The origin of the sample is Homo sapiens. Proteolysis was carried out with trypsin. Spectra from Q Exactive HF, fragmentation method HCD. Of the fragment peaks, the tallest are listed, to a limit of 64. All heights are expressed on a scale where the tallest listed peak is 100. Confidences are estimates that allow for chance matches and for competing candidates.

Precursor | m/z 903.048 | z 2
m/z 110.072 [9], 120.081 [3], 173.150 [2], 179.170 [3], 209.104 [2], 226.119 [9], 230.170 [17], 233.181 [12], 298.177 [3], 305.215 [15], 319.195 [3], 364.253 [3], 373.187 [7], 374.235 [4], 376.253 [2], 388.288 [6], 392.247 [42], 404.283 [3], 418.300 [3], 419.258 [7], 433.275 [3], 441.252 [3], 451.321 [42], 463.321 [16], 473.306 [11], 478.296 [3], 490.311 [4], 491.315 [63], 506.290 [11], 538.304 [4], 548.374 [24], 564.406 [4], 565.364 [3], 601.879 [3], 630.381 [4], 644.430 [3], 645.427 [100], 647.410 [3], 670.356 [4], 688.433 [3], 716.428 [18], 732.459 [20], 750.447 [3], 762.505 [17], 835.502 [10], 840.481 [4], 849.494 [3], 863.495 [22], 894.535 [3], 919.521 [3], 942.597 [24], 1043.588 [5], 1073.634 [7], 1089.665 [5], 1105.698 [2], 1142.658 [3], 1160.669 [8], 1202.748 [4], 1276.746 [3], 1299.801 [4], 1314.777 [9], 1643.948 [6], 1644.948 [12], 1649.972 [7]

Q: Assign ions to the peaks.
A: 120.081 is Imm-F, 305.215 is cleaved tag, 419.258 is b1, 451.321 is y1, 478.296 is a2, 506.290 is b2, 564.406 is y2, 601.879 is y8++, 762.505 is y4, 894.535 is precursor-NH3++, 1043.588 is b7, 1105.698 is y7, 1202.748 is y8, 1299.801 is y9

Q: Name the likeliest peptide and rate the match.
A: (+304.21)-NSPPPFVPTLK(+304.21)
Probability correct: 99%
Other possibilities: none

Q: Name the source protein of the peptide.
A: Citron Rho-interacting kinase (CIT, O14578), residues 370 to 380.

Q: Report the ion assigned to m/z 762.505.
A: mz=762.505; ion=y4; description=the last 4 residues (PTLK), charge 1+

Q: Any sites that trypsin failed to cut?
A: No site was missed.